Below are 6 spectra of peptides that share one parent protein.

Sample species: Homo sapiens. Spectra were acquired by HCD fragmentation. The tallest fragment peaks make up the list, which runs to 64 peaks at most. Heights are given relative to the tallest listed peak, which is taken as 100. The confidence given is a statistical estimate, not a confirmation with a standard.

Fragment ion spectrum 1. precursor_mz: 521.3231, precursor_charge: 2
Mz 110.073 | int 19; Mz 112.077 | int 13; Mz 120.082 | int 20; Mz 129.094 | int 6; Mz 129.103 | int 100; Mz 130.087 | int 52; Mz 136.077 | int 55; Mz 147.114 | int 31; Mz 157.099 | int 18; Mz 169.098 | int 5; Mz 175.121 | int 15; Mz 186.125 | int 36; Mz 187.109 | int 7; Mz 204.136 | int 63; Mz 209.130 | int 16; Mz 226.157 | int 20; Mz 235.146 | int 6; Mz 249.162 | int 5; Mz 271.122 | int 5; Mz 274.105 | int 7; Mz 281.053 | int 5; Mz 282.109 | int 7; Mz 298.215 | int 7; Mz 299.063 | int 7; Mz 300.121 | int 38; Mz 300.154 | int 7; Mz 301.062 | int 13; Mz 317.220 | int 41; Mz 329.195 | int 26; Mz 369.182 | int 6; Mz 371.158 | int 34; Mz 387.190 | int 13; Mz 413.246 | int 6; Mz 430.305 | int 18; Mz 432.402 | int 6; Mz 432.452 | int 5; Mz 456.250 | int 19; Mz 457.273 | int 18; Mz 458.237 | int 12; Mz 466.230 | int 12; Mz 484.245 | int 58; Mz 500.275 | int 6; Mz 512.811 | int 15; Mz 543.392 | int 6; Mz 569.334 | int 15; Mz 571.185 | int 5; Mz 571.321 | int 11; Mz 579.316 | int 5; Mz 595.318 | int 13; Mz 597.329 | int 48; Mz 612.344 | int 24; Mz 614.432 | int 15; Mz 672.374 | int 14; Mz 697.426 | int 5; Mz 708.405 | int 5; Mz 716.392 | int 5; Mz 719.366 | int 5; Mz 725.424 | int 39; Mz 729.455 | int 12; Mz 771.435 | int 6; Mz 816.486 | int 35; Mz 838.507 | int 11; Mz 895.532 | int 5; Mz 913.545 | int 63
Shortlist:
- KPSDALILGK, high, 99%
Peaks accounted for: y1-H2O 129.103, y1-NH3 130.087, y1 147.114, y2-H2O 186.125, y2-NH3 187.109, y2 204.136, b2-NH3 209.130, b2 226.157, int. SDA 274.105, int. PSD-H2O 282.109, int. ALI 298.215, int. PSD 300.121, y3 317.220, int. PSDA 371.158, int. SDAL 387.190, int. DALI 413.246, y4 430.305, y9^2 457.273, int. PSDAL 484.245, prec-NH3^2 512.811, y5 543.392, b6-NH3 595.318, int. PSDALI 597.329, b6 612.344, y6 614.432, a7 697.426, b7-NH3 708.405, b7 725.424, y7 729.455, y8 816.486, b8 838.507, b9 895.532, y9 913.545

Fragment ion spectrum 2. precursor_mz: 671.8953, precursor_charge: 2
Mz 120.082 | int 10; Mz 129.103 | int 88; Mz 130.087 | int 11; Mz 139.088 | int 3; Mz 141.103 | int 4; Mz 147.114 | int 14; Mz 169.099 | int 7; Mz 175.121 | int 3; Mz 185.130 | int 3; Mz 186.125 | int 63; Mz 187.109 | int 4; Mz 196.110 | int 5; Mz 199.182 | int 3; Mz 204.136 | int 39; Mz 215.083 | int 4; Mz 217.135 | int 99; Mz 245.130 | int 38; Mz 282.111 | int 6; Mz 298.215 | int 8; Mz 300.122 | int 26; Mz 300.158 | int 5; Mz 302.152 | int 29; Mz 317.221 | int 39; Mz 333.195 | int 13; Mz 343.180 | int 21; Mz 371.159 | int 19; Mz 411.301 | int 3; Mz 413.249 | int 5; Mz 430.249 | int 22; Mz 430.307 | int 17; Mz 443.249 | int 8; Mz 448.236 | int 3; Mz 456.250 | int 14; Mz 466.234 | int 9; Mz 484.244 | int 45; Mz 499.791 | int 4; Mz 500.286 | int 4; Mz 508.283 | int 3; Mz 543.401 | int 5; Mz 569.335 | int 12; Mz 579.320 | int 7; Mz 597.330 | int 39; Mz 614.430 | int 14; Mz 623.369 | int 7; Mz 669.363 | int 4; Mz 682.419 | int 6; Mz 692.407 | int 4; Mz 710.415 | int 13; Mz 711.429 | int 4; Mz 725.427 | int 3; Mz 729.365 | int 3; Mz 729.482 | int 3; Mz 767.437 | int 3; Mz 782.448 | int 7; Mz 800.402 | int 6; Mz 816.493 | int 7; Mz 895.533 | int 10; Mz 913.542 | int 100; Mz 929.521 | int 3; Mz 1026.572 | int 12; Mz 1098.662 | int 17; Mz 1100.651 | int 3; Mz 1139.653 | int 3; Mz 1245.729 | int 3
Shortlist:
- PFGKPSDALILGK, high, 99%
Peaks accounted for: imm(F) 120.082, y1-H2O 129.103, y1-NH3 130.087, y1 147.114, int. AL 185.130, y2-H2O 186.125, y2-NH3 187.109, y2 204.136, a2 217.135, b2 245.130, int. PSD-H2O 282.111, int. ALI 298.215, int. PSD 300.122, int. DAL 300.158, b3 302.152, y3 317.221, int. FGK 333.195, int. PSDA 371.159, int. ALIL 411.301, b4 430.249, y4 430.307, b9-H2O^2 448.236, int. PSDAL 484.244, int. PSDALI 597.330, y6 614.430, y12^2 623.369, b7 729.365, b8 800.402, y8 816.493, y9-H2O 895.533, y9 913.542, b10 1026.572, y11 1098.662, b11 1139.653, y12 1245.729

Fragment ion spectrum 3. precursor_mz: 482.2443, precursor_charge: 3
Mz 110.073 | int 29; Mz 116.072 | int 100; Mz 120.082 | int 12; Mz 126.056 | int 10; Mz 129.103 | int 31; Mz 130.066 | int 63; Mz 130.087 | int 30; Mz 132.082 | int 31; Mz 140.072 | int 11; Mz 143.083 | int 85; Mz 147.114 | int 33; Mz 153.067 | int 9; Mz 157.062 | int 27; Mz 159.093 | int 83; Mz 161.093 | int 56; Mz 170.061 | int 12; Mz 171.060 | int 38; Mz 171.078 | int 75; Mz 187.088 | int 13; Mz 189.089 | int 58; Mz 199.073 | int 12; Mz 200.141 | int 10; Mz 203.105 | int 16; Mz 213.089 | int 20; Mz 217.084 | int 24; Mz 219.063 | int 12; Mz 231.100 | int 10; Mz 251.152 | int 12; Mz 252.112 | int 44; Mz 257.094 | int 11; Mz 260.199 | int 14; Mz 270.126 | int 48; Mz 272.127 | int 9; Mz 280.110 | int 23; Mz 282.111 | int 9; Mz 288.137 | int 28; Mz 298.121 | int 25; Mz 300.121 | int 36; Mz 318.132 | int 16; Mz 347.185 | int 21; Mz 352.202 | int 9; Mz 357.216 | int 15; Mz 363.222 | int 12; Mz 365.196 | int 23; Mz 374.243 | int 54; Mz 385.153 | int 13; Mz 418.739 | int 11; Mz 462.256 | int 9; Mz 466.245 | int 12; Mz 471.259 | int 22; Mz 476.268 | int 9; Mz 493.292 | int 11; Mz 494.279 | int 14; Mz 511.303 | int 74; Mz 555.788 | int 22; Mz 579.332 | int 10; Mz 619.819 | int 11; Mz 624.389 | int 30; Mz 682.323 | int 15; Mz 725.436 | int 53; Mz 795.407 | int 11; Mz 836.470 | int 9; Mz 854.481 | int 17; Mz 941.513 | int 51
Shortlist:
- STEWSETLHNLK, high, 99%
Peaks accounted for: imm(H) 110.073, y1-H2O 129.103, y1-NH3 130.087, y1 147.114, imm(W) 159.093, a2 161.093, b2-H2O 171.078, b2 189.089, int. SE-H2O 199.073, int. TE-CO 203.105, int. TE-H2O 213.089, int. SE 217.084, int. TE 231.100, int. LH 251.152, int. HN 252.112, y2 260.199, b3-H2O 300.121, b3 318.132, int. TLH 352.202, y3-NH3 357.216, y6^2 363.222, int. LHN 365.196, y3 374.243, y7-H2O^2 418.739, y8-H2O^2 462.256, int. TLHN 466.245, y8^2 471.259, y4-H2O 493.292, y4-NH3 494.279, y4 511.303, y9-NH3^2 555.788, y10-H2O^2 619.819, y5 624.389, y6 725.436, y7-H2O 836.470, y7 854.481, y8 941.513

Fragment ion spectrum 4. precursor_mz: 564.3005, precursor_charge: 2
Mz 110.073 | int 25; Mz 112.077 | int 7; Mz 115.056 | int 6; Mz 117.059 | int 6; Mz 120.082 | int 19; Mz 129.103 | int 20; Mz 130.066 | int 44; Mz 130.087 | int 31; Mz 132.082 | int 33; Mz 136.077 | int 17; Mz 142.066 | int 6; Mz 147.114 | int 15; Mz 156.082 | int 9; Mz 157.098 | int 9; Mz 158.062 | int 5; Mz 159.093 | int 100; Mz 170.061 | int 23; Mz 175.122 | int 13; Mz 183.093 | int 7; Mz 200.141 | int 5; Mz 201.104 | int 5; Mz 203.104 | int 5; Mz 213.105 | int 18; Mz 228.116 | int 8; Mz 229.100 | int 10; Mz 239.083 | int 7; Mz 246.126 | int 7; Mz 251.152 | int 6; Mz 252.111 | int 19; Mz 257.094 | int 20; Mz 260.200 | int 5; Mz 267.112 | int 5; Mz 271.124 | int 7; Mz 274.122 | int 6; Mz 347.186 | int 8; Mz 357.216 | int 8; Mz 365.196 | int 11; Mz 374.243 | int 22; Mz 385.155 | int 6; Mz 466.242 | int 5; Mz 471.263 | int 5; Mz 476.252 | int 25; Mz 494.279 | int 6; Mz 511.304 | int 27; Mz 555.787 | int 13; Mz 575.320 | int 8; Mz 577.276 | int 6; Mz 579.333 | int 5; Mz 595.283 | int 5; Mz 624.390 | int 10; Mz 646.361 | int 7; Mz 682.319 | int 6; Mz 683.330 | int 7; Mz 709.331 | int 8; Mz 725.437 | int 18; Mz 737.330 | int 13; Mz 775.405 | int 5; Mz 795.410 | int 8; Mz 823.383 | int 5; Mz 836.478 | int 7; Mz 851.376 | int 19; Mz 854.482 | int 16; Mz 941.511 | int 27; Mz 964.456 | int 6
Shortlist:
- WSETLHNLK, high, 99%
Peaks accounted for: imm(H) 110.073, y1-H2O 129.103, y1-NH3 130.087, y1 147.114, imm(W) 159.093, a2 246.126, int. LH 251.152, int. HN 252.111, y2 260.200, b2 274.122, y3-NH3 357.216, int. LHN 365.196, y3 374.243, b3-H2O 385.155, int. TLHN 466.242, y8^2 471.263, y4-NH3 494.279, y4 511.304, prec-NH3^2 555.787, y5 624.390, y6 725.437, y7-H2O 836.478, b7-NH3 851.376, y7 854.482, y8 941.511, b8-NH3 964.456

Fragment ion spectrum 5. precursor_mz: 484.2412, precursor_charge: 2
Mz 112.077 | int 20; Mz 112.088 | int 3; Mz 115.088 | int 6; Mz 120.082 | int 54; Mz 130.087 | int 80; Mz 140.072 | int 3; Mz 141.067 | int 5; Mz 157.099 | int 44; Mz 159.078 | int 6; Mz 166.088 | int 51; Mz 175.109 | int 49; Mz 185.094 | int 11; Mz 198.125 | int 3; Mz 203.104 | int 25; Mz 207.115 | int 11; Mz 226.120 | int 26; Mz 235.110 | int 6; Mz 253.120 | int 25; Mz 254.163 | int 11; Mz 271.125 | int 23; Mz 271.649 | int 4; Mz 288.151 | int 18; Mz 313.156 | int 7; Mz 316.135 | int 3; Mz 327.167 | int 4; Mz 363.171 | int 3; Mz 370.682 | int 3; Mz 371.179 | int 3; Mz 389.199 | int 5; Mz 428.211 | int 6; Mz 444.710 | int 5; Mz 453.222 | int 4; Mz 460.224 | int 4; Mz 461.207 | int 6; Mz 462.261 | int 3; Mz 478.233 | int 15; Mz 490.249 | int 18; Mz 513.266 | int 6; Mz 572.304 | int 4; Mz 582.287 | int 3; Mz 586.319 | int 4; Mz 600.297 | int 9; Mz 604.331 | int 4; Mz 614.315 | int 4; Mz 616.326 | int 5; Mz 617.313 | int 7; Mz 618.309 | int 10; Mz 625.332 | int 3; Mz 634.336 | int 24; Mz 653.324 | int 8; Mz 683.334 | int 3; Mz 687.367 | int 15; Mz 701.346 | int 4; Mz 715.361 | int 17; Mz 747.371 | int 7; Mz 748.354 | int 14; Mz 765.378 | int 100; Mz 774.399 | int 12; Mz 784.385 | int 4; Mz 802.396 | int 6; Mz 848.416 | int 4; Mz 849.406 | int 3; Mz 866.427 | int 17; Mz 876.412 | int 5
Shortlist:
- TTMRPQSF, high, 99%
Peaks accounted for: imm(R-NH3) 112.088, imm(F) 120.082, y1 166.088, a2 175.109, b2-H2O 185.094, int. PQ-CO 198.125, b2 203.104, int. PQ 226.120, y2-H2O 235.110, y2 253.120, int. RP 254.163, int. MR 288.151, int. PQS 313.156, b3-H2O 316.135, y3-H2O 363.171, int. TMR 389.199, y4-H2O 460.224, y4-NH3 461.207, y4 478.233, b4 490.249, int. MRPQ 513.266, y5-H2O 616.326, y5-NH3 617.313, y5 634.336, a6 687.367, b6 715.361, y6-H2O 747.371, y6-NH3 748.354, y6 765.378, a7 774.399, b7-H2O 784.385, b7 802.396, y7-H2O 848.416, y7-NH3 849.406, y7 866.427

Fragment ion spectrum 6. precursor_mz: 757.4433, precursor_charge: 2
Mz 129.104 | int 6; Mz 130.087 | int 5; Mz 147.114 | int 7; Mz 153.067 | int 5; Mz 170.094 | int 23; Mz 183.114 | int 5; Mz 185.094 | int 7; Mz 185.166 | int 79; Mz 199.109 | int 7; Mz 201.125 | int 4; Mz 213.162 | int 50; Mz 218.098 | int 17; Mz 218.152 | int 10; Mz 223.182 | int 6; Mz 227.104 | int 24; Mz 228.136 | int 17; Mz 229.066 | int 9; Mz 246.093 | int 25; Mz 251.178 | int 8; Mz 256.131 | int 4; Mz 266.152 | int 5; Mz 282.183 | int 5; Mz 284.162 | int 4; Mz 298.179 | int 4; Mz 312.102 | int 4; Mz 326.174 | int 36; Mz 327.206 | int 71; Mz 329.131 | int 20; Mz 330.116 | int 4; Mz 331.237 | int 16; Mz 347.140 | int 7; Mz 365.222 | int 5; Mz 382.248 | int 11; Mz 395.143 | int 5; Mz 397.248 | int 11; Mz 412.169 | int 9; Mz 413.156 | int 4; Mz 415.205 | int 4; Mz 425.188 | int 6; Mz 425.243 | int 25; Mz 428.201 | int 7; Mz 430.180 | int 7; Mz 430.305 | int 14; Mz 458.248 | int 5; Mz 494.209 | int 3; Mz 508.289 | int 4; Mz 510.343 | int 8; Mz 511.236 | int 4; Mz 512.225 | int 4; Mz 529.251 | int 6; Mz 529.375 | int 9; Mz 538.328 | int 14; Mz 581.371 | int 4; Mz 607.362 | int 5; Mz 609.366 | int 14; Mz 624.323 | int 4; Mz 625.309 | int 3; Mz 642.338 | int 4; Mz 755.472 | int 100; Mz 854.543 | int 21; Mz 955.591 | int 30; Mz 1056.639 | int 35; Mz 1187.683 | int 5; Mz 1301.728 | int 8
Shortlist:
- VINMTTVPEVVLAK, high, 99%
Peaks accounted for: y1-H2O 129.104, y1-NH3 130.087, y1 147.114, a2 185.166, int. PE-CO 199.109, y2-NH3 201.125, b2 213.162, int. NM-CO 218.098, y2 218.152, int. PE 227.104, int. IN 228.136, int. NM 246.093, int. TVP 298.179, int. VPE 326.174, b3 327.206, int. NMT-H2O 329.131, y3 331.237, int. NMT 347.140, int. VPEV 425.243, y4 430.305, b4 458.248, y5 529.375, int. PEVVL 538.328, int. PEVVLA 609.366, b6-H2O 642.338, y7 755.472, y8 854.543, y9 955.591, y10 1056.639, y11 1187.683, y12 1301.728

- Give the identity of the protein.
  S-methyl-5'-thioadenosine phosphorylase (MTAP, Q13126).

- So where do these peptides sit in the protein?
  PFGKPSDALILGK (37-49), KPSDALILGK (40-49), TTMRPQSF (117-124), VINMTTVPEVVLAK (193-206), STEWSETLHNLK (260-271), WSETLHNLK (263-271).

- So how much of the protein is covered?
  47 of 283 residues; coverage 17%.